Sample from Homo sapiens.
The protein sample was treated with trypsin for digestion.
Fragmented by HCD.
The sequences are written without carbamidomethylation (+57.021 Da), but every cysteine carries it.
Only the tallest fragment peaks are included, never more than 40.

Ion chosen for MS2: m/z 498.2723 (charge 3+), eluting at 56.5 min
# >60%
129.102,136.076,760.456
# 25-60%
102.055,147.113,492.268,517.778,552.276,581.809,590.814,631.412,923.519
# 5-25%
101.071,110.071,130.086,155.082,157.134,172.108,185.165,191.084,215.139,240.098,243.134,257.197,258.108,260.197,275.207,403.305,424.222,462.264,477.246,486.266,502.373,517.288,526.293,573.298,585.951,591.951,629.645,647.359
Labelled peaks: y(1) = 147.11; y(2) = 275.21; y(3) = 403.31; y(4) = 502.37; y(5) = 631.41; y(6) = 760.46; y(7) = 923.52; y(7)++ = 462.26; y(8)++ = 526.29; y(9)++ = 590.81; y(10)++ = 647.36; y(1)-H2O = 129.10; y(1)-NH3 = 130.09; y(2)-H2O = 257.20; y(8)-H2O++ = 517.29; y(8)-NH3++ = 517.78; y(9)-H2O++ = 581.81; b(4)-H2O = 424.22; b(5)-H2O = 552.28; a(1) = 101.07; a(2) = 172.11; parent-H2O+++ = 492.27; int LE-CO = 215.14; int EQ-H2O = 240.10; int LE = 243.13; int EQ = 258.11; immonium E = 102.06; immonium Y = 136.08
Sequences that fit: {"QALEQYEEVKKK": "99%"}
Modifications: none
Formula: C66H109N17O22
Calculated monoisotopic mass: 1491.7933 Da
Precursor neutral mass: 1491.795 Da
Stretches of unproven order: Q1-A2